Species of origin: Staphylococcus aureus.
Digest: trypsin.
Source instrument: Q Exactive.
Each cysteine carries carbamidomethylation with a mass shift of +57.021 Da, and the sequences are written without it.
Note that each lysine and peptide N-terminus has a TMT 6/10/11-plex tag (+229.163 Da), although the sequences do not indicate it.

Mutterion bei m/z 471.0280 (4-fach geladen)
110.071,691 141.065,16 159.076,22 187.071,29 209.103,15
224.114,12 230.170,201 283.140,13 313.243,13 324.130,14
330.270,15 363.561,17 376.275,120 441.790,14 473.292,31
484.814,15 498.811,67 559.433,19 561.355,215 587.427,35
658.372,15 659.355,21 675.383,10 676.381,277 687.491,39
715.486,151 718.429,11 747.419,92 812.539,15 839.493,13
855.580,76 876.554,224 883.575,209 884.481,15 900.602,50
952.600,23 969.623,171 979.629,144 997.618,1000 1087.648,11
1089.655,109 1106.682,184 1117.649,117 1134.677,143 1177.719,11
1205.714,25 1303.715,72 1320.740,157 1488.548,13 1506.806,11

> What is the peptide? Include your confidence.
KQPANHADANK (0.99)

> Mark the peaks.
| m/z | ion |
|---|---|
| 376.275 | y1 |
| 561.355 | y3 |
| 676.381 | y4 |
| 747.419 | y5 |
| 884.481 | y6 |
| 587.427 | b1 |
| 715.486 | b2 |
| 812.539 | b3 |
| 883.575 | b4 |
| 997.618 | b5 |
| 1134.677 | b6 |
| 1205.714 | b7 |
| 1320.740 | b8 |
| 473.292 | y2-17 |
| 658.372 | y4-18 |
| 659.355 | y4-17 |
| 1117.649 | b6-17 |
| 1303.715 | b8-17 |
| 559.433 | a1 |
| 687.491 | a2 |
| 855.580 | a4 |
| 969.623 | a5 |
| 1106.682 | a6 |
| 1177.719 | a7 |
| 159.076 | int. AD-28 |
| 187.071 | int. AD |
| 209.103 | int. HA |
| 283.140 | int. PAN |
| 324.130 | int. HAD |
| 110.071 | imm H |
| 230.170 | tag ion |

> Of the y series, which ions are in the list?
y1, y3, y4, y5 and y6.

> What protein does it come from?
Immunoglobulin G-binding protein A (spa, P38507), residues 460 to 470; number of other genes with the same peptide: 9.

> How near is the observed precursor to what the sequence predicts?
theoretical_mz=471.0282; error=-0.4 ppm.